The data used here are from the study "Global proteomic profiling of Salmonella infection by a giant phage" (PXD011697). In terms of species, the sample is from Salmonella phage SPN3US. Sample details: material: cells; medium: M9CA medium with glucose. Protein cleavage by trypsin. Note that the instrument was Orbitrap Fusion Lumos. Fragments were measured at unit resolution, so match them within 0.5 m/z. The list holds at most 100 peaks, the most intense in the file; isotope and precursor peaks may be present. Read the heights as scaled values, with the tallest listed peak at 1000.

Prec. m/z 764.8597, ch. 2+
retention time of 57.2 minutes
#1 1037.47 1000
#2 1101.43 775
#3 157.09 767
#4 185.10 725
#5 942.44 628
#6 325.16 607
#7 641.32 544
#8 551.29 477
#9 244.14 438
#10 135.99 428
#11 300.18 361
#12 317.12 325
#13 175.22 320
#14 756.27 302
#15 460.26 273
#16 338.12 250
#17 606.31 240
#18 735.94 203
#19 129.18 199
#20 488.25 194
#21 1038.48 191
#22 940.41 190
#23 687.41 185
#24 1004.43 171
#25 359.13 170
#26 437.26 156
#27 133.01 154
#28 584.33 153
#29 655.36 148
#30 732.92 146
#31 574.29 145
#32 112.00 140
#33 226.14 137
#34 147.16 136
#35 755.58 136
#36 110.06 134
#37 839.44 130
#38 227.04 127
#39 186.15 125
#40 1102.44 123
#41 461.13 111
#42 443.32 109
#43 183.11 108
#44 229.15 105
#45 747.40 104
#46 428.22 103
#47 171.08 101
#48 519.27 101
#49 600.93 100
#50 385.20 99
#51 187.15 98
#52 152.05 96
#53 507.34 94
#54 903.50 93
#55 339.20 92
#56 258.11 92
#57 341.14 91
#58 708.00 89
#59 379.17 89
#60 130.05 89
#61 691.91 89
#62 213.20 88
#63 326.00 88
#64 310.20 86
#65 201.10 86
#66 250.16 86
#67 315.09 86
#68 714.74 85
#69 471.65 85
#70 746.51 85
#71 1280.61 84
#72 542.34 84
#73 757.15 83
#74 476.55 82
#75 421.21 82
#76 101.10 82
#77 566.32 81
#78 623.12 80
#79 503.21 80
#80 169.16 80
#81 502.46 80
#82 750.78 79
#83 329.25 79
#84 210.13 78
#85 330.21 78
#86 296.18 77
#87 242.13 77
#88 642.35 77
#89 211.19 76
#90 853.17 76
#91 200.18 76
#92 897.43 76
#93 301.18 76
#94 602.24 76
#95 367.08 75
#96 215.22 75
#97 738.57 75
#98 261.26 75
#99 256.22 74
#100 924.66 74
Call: ALDQPTM[+15.9949]DGFVYR
Conf.: 99%
Modified residues: oxidation on M7
Precursor error: +1.4 ppm
Matched intensity: 33%
Backbone bonds with an ion: 10 of 12
Measured neutral mass: 1527.705 Da
Peak labels:
Y immonium	135.99
a(2) or y(1)-18	157.09
y(1)	175.22
b(2)	185.10
b(3)	300.18
y(2)	338.12
b(4)	428.22
y(3)	437.26
y(9)(2+)	551.29
y(4)-18	566.32
y(4)	584.33
y(5)	641.32
y(5) 13C	642.35
y(7)	903.50
y(8)	1004.43
y(9)	1101.43
y(9) 13C	1102.44